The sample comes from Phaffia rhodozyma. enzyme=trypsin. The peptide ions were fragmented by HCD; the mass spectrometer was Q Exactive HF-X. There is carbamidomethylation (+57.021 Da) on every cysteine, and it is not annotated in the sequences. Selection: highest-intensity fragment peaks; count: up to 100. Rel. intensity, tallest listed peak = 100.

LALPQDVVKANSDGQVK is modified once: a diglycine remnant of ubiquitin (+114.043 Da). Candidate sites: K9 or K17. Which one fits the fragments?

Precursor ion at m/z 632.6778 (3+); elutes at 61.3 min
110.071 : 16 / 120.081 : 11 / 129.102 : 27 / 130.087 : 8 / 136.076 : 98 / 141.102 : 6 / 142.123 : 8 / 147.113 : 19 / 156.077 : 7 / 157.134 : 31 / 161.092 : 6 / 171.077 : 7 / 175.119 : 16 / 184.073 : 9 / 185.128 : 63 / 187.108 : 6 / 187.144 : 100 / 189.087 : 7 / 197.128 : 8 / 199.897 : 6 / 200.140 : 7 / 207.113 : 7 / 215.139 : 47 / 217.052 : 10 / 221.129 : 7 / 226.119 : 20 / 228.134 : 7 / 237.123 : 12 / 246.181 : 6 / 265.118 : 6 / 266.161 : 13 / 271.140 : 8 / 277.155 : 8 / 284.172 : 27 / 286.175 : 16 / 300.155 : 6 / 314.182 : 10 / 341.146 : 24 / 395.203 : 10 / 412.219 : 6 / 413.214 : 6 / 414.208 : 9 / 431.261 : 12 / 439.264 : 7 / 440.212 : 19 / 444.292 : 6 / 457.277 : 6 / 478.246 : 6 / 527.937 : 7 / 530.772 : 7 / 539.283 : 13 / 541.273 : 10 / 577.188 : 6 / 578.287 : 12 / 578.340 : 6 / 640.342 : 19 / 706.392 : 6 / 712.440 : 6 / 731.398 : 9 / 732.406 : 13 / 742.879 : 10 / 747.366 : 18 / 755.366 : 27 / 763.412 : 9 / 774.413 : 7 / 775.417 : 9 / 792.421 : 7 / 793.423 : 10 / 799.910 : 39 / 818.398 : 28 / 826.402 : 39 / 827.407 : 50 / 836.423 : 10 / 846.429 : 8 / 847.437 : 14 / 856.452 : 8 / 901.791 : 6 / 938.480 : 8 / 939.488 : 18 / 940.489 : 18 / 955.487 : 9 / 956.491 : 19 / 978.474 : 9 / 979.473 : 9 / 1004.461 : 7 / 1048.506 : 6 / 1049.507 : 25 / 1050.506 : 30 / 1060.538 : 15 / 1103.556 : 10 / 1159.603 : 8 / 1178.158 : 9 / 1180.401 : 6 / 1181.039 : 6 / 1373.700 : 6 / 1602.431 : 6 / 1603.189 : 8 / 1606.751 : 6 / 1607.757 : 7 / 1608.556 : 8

The peptide is LALPQDVVK[GG]ANSDGQVK; the site is K9. Fits K9, not K17: y1+ at 147.113, y4+ at 431.261 and y8+ at 818.398.

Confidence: very strong, 99%
Ion assignments:
y1-H2O+ 129.102
y1-NH3+ 130.087
y1+ 147.113
a2+ 157.134
b2+ 185.128
y2+ 246.181
PQD internal 341.146
y4+ 431.261
PQDV internal 440.212
y9++ 530.772
PQDVV internal 539.283
y7+ 747.366
y14++ 799.910
y8+ 818.398
y15++ 856.452
y9+ 1060.538
y10+ 1159.603
y12+ 1373.700